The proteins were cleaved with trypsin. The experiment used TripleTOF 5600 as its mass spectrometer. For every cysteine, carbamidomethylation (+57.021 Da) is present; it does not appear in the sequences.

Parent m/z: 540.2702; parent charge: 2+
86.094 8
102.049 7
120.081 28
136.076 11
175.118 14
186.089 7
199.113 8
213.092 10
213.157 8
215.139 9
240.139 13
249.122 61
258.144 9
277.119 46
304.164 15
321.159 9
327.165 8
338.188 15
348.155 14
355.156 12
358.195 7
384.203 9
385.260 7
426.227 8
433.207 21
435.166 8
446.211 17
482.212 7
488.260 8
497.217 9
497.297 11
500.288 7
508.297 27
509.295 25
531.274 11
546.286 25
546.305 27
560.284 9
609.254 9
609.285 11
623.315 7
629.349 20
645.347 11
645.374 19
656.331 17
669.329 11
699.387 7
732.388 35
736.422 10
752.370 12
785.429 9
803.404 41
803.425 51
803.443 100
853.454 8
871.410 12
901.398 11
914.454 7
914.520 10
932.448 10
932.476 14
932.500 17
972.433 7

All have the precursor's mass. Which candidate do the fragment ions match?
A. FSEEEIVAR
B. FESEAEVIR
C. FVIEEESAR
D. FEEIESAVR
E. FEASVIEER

Candidate E. Matched b and y fragment ions: 2 for A, 4 for B, 2 for C, 4 for D and 10 for E.

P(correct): 99%
Fragment annotation: 249.122 is a2, 803.425 is y7, 277.119 is b2, 732.388 is y6, 120.081 is Imm-F, 546.286 is y4, 433.207 is y3, 304.164 is y2, 932.476 is y8, 348.155 is b3, 175.118 is y1, 645.347 is y5, 531.274 is p-H2O²⁺, 258.144 is internal ASV, 785.429 is y7-H2O, 86.094 is Imm-L/I, 914.454 is y8-H2O